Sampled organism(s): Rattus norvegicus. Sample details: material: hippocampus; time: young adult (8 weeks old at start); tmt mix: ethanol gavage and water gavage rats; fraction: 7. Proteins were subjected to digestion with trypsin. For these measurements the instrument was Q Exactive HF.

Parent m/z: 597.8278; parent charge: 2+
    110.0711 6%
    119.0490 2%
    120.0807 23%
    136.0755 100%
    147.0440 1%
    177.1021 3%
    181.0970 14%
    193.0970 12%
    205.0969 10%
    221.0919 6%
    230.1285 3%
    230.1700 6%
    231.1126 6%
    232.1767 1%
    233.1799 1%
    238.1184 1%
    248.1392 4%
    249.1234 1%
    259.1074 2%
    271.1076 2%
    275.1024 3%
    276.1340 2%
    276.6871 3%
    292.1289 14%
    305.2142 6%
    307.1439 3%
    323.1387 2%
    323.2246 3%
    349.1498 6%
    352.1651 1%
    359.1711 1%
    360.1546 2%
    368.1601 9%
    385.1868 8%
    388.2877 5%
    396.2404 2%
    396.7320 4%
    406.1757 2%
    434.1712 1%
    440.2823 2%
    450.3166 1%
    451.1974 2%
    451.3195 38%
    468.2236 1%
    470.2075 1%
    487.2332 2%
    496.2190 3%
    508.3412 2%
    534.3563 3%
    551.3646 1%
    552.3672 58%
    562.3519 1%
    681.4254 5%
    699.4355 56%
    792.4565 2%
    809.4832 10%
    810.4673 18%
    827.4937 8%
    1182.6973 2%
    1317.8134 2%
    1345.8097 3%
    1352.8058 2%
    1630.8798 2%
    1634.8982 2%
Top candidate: FGYQFTK(+304.21) - very strong
Modified residues: a TMTpro tag on K7 | Formula: C52[13C]7H84N10[15N]2O14 | Precursor mass error: +0.4 ppm | Bond coverage: 5 of 6 | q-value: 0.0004 | Protein: Tropomodulin-2 (Tmod2, P70566) | Location: 317-323 | Residues whose order the peaks leave open: F1-G2
Assignments: 136.0755 imm Y, 552.3672 y2, 699.4355 y3, 451.3195 y1, 120.0807 imm F, 810.4673 y4-NH3, 292.1289 internal-YQ, 193.0970 internal-GY-CO, 809.4832 y4-H2O, 205.0969 b2, 368.1601 b3, 827.4937 y4, 349.1498 internal-GYQ, 221.0919 internal-GY, 231.1126 internal-FT-H2O, 305.2142 whole tag, 681.4254 y3-H2O, 248.1392 internal-QF-CO, 496.2190 b4, 177.1021 a2, 534.3563 y2-H2O, 276.1340 internal-QF, 468.2236 a4, 249.1234 internal-FT